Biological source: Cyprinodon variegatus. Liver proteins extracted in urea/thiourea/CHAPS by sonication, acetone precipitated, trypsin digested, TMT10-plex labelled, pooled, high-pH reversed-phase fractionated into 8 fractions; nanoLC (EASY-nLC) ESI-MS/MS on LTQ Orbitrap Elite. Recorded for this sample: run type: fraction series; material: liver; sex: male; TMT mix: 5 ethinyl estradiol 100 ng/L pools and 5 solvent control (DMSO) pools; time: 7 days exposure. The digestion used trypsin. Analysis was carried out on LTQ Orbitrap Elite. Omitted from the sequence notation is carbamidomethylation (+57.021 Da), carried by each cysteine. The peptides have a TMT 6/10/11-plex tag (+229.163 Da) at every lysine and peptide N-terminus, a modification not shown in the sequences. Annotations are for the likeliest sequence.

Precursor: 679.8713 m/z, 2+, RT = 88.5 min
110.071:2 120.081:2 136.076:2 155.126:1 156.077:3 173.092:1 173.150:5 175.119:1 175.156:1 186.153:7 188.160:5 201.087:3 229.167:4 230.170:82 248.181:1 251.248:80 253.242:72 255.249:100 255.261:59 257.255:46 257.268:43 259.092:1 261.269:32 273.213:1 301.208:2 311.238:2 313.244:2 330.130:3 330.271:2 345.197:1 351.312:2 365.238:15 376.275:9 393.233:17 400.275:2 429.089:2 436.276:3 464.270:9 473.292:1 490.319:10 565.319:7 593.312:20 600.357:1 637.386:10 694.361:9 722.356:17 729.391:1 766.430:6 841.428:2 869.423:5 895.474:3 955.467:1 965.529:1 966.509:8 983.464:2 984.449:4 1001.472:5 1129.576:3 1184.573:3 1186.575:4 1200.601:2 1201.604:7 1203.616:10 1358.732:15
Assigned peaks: 376.28 y1, 490.32 y2, 637.39 y3, 766.43 y4, 895.47 y5, 966.51 y6, 393.23 b1, 464.27 b2, 593.31 b3, 722.36 b4, 869.42 b5, 983.46 b6, 473.29 y2-NH3, 365.24 a1, 436.28 a2, 565.32 a3, 694.36 a4, 841.43 a5, 955.47 a6, 1358.73 p, 120.08 F immonium, 136.08 Y immonium, 230.17 whole tag
Proposed sequence: YAEEFNK
Posterior probability: 99%
Other candidates: none
Calculated mass: 1357.7284 Da | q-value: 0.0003 | Species: Cyprinodon variegatus | Measured neutral mass: 1357.728 Da | Order taken from the database: none